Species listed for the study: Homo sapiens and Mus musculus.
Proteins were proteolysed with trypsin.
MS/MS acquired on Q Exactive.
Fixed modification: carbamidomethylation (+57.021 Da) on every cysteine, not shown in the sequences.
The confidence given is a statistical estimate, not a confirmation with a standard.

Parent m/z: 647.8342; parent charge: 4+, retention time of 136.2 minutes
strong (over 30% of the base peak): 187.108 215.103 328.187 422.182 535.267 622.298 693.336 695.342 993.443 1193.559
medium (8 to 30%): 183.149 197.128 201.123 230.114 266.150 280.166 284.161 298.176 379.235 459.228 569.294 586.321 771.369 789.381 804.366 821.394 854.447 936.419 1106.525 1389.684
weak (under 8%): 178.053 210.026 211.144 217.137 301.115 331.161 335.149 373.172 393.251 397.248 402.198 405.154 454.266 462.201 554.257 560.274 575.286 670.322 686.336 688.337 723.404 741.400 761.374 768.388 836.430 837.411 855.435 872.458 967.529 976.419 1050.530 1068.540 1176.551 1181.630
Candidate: DIVMTQTPLSLPVSLGDQASISCR
Assignment confidence: uncertain
Also possible: DVLMTQTPLSLPVSLGDQASISCR, uncertain
More than one sequence is compatible with the scan.
Measured neutral mass: 2587.308 Da
Matched peaks for the first candidate: {"183.15": "internal PL-CO", "187.11": "internal VS", "197.13": "internal PV", "201.12": "a2", "211.14": "internal PL", "230.11": "internal TQ", "266.15": "internal PVS-H2O", "280.17": "internal PLS-H2O", "284.16": "internal PVS", "298.18": "internal PLS", "301.12": "internal GDQ", "328.19": "b3", "331.16": "internal TQT", "335.15": "y2", "373.17": "internal SLGD", "397.25": "internal SLPV", "402.20": "y7-H2O 2+", "405.15": "y3-NH3", "422.18": "y3", "454.27": "internal PVSLG", "459.23": "b4", "462.20": "internal MTQT", "535.27": "y4", "560.27": "b5", "569.29": "internal PVSLGD", "622.30": "y5", "670.32": "b6-H2O", "686.34": "y13-H2O 2+", "688.34": "b6", "693.34": "y6", "695.34": "y13 2+", "771.37": "b7-H2O", "789.38": "b7", "804.37": "y7-NH3", "821.39": "y7", "936.42": "y8", "976.42": "y9-NH3", "993.44": "y9", "1068.54": "b10-H2O", "1106.53": "y10", "1181.63": "b11-H2O", "1193.56": "y11", "1389.68": "y13"}